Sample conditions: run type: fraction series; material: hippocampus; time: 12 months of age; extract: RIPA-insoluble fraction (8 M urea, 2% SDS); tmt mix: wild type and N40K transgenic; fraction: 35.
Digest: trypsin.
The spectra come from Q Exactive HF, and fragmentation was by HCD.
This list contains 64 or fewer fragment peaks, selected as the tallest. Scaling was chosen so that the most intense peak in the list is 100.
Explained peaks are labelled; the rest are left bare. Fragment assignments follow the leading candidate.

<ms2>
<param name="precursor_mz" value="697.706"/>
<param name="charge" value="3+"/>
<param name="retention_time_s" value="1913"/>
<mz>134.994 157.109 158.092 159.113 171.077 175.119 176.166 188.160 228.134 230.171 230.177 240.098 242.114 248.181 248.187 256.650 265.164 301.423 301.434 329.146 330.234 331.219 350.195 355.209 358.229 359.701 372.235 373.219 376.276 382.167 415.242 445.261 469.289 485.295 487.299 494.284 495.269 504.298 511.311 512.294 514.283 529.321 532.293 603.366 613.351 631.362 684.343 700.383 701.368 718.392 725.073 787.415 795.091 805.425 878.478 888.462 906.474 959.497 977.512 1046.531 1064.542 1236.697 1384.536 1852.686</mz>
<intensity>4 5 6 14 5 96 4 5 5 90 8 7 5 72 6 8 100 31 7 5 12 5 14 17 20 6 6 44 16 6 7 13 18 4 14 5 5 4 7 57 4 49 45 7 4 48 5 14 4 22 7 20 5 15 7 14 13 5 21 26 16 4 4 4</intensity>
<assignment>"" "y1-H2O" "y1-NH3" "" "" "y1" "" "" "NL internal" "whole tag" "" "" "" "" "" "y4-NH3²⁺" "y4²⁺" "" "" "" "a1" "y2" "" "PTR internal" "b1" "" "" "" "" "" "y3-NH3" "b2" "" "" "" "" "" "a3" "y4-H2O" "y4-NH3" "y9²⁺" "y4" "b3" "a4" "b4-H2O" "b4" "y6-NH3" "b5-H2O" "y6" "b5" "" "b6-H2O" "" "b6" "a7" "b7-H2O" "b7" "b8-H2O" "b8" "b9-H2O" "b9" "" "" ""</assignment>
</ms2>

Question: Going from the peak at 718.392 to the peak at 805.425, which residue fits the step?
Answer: That is a gap of 87.033, so it matches serine (S) (residue mass 87.032).

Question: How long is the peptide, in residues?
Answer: 18 residues.

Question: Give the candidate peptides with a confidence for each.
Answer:
* (+229.16)-QSSVSSTASVNLGDPTRR (firm)

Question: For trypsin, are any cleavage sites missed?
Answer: The peptide has 1, after R17.

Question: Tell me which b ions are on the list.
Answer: b1, b2, b3, b4, b5, b6, b7, b8 and b9.

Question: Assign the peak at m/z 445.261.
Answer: That peak, m/z 445.261, is b2: the first 2 residues (QS), charge 1+.